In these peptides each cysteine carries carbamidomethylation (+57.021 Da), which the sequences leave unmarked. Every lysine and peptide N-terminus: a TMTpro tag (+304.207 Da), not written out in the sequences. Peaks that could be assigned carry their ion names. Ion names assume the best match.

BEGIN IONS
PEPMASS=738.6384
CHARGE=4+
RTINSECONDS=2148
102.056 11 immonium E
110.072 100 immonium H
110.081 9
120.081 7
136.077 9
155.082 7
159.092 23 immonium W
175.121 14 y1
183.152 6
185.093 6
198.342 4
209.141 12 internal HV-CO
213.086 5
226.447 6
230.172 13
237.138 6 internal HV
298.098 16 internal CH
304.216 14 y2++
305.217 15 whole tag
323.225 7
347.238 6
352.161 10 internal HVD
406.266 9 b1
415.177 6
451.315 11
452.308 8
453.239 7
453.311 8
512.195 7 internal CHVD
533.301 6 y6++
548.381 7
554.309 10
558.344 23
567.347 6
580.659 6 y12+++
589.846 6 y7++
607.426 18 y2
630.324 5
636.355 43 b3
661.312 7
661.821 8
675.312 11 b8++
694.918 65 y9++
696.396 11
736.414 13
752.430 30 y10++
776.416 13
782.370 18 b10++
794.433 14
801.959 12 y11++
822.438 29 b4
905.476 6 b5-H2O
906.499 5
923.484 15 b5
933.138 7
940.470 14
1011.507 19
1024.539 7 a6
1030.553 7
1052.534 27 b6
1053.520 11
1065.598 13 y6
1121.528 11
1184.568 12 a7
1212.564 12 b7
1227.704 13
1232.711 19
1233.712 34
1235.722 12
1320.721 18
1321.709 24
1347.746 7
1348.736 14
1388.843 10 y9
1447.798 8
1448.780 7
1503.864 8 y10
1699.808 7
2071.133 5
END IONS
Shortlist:
  TTEWTECHVDPLLSQQDKR (0.99)
Calculated monoisotopic mass: 2950.5104 Da
Matched intensity: 55%
Protein match: Thrombospondin type-1 domain-containing protein 7A (Thsd7a, Q69ZU6)
Position in protein: 418-436
Organism: Mus musculus
Order not fixed by the main ion series: T2-E3, P11-L12, S14-D17

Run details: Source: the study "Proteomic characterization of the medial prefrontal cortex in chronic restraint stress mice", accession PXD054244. Taxonomy: Mus musculus. Sample conditions: material: medial prefrontal cortex. Proteins were digested with trypsin. The spectra were recorded on Orbitrap Fusion Lumos.